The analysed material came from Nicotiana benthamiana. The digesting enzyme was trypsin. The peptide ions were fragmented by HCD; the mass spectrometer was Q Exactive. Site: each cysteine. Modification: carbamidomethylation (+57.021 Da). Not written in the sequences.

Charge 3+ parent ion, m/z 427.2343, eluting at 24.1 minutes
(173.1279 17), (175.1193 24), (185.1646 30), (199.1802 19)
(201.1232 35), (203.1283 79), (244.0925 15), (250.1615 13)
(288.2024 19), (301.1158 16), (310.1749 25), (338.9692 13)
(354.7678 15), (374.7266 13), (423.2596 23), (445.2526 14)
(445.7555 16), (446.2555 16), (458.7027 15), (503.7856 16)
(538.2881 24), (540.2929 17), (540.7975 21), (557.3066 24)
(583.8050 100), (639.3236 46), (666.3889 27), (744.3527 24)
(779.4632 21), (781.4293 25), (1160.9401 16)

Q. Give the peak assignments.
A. y2 310.17 | y3 423.26 | y4 538.29 | y5 666.39 | y6 779.46 | y9(2+) 540.29 | y10(2+) 583.81 | b2 201.12 | y7-H2O(2+) 445.25 | y7-NH3(2+) 445.76 | a2 173.13 | int. DQ 244.09 | int. GDQ 301.12 | y7-NH3(2+) M+1 446.26 | y9(2+) M+1 540.80

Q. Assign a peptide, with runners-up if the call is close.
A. ISGDQLKDLYK
Confidence: confident, 99%
Competing matches: none

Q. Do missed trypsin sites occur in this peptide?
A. The missed-cleavage count is 1, with no cut after K7.

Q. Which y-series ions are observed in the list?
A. y2, y3, y4, y5, y6, y9 and y10.

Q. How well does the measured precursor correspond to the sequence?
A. Expected m/z 427.2346; deviation -0.7 ppm.